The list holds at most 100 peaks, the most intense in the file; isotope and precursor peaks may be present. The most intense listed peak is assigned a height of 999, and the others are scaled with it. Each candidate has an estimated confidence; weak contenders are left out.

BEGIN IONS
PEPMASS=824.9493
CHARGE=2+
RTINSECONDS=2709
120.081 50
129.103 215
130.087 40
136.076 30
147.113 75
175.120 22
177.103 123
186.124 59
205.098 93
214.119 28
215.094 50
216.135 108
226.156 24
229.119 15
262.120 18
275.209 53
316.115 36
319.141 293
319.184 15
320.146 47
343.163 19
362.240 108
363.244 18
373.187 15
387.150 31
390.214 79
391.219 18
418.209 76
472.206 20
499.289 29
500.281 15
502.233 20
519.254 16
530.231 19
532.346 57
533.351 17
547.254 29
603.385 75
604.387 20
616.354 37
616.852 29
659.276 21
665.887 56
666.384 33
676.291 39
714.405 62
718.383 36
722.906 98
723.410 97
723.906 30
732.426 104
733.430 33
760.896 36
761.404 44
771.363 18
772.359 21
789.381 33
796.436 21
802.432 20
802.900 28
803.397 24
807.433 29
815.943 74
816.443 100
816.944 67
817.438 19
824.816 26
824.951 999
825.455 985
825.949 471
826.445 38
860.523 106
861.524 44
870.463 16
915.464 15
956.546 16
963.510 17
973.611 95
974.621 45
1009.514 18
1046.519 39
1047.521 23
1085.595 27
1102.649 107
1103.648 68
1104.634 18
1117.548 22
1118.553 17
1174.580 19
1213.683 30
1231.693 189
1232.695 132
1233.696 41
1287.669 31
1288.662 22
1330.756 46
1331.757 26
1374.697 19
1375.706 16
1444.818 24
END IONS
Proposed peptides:
#1 GFNVEELKEAGISKK, probability 99%
Formula: C73H121N19O24 | Calculated mass: 1647.8832 Da | Explained intensity: 90% | Cleavages seen: 14 of 14 | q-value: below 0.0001 | Source protein: 60S ribosomal protein L13 (Esi_0084_0036, D7G7K6) | Position in protein: 73-87 | Taxon: Ectocarpus siliculosus | Neutral mass: 1647.884 Da | Residues the ladder does not order: none
Ions assigned:
120.08 → imm(F)
129.10 → y1-H2O
130.09 → y1-NH3
147.11 → y1
177.10 → a2
186.12 → internal-NV-CO
205.10 → b2
214.12 → internal-NV
216.14 → internal-SK
229.12 → internal-VE
262.12 → internal-FN
275.21 → y2
319.14 → b3
320.15 → b3 M+1
343.16 → internal-NVE
362.24 → y3
363.24 → y3 M+1
390.21 → a4
391.22 → a4 M+1
418.21 → b4
472.21 → internal-NVEE
519.25 → a5
530.23 → b5-NH3
532.35 → y5
533.35 → y5 M+1
547.25 → b5
603.39 → y6
604.39 → y6 M+1
616.35 → y11^2+
616.85 → y11^2+ M+1
659.28 → b6-NH3
665.89 → y12^2+
666.38 → y12^2+ M+1
676.29 → b6
722.91 → y13^2+
723.41 → y13^2+ M+1
723.91 → y13^2+ M+2
732.43 → y7
733.43 → y7 M+1
771.36 → b7-H2O
772.36 → b7-NH3
789.38 → b7
796.44 → y14^2+
815.94 → precursor-H2O^2+
816.44 → precursor-NH3^2+
816.94 → precursor-NH3^2+ M+1
824.95 → precursor^2+
825.46 → precursor^2+ M+1
825.95 → precursor^2+ M+2
826.45 → precursor^2+ M+3
860.52 → y8
861.52 → y8 M+1
973.61 → y9
974.62 → y9 M+1
1046.52 → b9
1047.52 → b9 M+1
1102.65 → y10
1103.65 → y10 M+1
1117.55 → b10
1118.55 → b10 M+1
1174.58 → b11
1213.68 → y11-H2O
1231.69 → y11
1232.70 → y11 M+1
1233.70 → y11 M+2
1287.67 → b12
1288.66 → b12 M+1
1330.76 → y12
1331.76 → y12 M+1
1374.70 → b13
1375.71 → b13 M+1
1444.82 → y13

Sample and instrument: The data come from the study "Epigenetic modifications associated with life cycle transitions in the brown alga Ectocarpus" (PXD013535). Sample origin: Ectocarpus siliculosus. Recorded for this sample: strain: Ec32; material: histones from isolated nuclei; extract: acid-extracted histones, SDS-PAGE gel band, protease digest. Digestion enzyme: trypsin. Data were collected with HCD fragmentation on Q Exactive HF-X.